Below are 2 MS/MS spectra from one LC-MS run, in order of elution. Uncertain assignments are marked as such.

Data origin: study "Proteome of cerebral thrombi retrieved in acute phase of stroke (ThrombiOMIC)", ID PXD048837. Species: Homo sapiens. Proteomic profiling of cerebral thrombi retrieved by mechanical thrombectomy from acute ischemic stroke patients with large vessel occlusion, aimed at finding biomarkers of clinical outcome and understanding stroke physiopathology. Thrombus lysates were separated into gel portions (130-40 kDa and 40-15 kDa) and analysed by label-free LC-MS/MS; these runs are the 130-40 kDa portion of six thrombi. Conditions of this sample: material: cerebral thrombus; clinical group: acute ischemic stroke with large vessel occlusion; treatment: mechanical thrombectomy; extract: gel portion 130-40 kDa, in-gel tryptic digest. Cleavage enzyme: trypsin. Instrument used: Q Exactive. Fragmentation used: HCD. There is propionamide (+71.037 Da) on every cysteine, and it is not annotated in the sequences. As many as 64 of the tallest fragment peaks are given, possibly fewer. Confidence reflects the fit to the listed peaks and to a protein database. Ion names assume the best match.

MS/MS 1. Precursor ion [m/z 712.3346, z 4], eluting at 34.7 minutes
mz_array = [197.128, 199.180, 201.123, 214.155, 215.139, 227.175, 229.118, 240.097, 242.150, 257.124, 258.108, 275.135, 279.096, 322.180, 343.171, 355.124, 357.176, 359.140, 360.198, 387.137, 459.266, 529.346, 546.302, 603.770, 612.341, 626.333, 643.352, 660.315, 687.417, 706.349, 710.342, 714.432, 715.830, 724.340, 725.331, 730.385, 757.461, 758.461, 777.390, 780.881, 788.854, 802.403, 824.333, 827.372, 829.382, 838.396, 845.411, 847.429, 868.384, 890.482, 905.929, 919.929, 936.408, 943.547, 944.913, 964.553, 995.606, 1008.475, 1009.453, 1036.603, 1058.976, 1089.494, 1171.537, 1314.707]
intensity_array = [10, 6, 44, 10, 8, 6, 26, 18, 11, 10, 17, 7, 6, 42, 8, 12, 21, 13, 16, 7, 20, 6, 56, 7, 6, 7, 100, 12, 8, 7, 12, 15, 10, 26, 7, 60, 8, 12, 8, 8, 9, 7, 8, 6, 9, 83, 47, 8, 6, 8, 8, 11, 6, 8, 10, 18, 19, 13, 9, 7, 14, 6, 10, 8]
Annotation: a2 = 201.123, QI-28 internal = 214.155, b2 = 229.118, EQ-18 internal = 240.097, QI internal = 242.150, EQ internal = 258.108, DY internal = 279.096, y6(2+) = 322.180, y3-17 = 343.171, b3 = 357.176, y3 = 360.198, y4 = 459.266, y5 = 546.302, b6 = 612.341, y6 = 643.352, y7 = 730.385, y8 = 845.411, y9 = 1008.475, y10 = 1171.537
Candidates, best first: {"VEQIAAIAQELNELDYYDSPSVNAR + a calcium ion in place of two protons (+37.947 Da) (site open)": "40%"}

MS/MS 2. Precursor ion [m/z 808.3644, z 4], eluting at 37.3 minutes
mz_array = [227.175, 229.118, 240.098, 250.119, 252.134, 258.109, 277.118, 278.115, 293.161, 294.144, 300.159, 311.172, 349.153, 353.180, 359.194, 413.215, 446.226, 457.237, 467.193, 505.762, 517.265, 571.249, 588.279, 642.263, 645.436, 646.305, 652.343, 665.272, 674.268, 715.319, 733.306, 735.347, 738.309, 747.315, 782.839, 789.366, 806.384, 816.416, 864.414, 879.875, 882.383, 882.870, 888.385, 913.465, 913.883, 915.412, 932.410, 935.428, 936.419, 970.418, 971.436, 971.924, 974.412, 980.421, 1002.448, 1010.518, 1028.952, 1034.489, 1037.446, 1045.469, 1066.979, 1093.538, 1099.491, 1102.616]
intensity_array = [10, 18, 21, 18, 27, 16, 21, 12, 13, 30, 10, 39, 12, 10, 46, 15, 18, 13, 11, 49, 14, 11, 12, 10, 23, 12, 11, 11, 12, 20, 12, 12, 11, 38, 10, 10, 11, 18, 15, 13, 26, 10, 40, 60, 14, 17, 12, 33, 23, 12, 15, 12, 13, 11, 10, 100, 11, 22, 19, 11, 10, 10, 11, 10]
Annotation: EV internal = 229.118, EQ-18 internal = 240.098, NY-28 internal = 250.119, PPG internal = 252.134, EQ internal = 258.109, NY internal = 278.115, b3-18 = 293.161, b3-17 = 294.144, b3 = 311.172, y3 = 359.194, y4 = 446.226, y9(2+) = 457.237, y10(2+) = 505.762, y5 = 517.265, b5-17 = 571.249, b5 = 588.279, y6 = 646.305, b6 = 735.347, b7-17 = 789.366, b7 = 806.384, y8 = 816.416, y9 = 913.465, y17(2+) = 913.883, b8 = 935.428, y10 = 1010.518, b9 = 1034.489
Candidates, best first: {"NPVNYFAEVEQIAFDPSNM(+15.99)PPGIEASPDK, carrying a potassium ion in place of a proton (+37.956 Da) at an undetermined site": "90%"}
Protein match: Catalase (CAT, P04040); Location: 321-349